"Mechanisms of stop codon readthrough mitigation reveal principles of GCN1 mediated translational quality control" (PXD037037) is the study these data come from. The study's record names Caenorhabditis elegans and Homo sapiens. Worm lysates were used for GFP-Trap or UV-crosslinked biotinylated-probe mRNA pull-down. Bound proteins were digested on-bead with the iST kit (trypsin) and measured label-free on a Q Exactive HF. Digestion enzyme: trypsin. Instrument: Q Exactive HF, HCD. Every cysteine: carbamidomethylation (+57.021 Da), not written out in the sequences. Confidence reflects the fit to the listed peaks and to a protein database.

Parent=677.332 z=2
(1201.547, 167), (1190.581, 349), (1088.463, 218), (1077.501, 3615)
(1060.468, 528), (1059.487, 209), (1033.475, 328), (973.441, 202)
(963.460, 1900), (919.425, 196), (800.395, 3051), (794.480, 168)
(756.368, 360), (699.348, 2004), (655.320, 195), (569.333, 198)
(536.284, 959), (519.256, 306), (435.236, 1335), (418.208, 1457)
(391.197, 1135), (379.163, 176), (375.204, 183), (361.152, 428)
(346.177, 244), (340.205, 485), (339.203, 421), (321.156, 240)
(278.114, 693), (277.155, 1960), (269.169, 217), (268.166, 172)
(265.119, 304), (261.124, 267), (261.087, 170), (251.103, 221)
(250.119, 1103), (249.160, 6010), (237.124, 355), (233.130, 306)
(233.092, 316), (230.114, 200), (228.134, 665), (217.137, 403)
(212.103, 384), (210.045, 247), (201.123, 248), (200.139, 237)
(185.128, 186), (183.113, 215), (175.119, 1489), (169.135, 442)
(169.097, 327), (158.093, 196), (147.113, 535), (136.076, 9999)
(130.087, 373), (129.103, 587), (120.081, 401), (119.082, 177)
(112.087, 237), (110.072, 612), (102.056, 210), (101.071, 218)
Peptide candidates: {"YLNYTYTPYR": "99%"}
Formula: C65H88N14O18 | Intensity explained: 81% | Bonds covered: 8 of 9 | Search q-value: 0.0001 | Protein match: Uncharacterized protein (CELE_R13H4.2, A5Z2W3) | Protein's organism: Caenorhabditis elegans | Precursor neutral mass: 1352.649 Da
Ions assigned:
* 175.119 = y1
* 435.236 = y3
* 536.284 = y4
* 699.348 = y5
* 800.395 = y6
* 963.460 = y7
* 1077.501 = y8
* 1190.581 = y9
* 277.155 = b2
* 391.197 = b3
* 919.425 = b7
* 158.093 = y1-NH3
* 321.156 = y2-NH3
* 418.208 = y3-NH3
* 519.256 = y4-NH3
* 1059.487 = y8-H2O
* 1060.468 = y8-NH3
* 249.160 = a2
* 200.139 = int(LN-CO)
* 228.134 = int(LN)
* 233.130 = int(PY-CO)
* 237.124 = int(YT-CO)
* 250.119 = int(NY-CO)
* 261.124 = int(PY)
* 265.119 = int(YT)
* 278.114 = int(NY)
* 361.152 = int(NYT-H2O)
* 379.163 = int(NYT)
* 112.087 = R-NH3 immonium
* 136.076 = Y immonium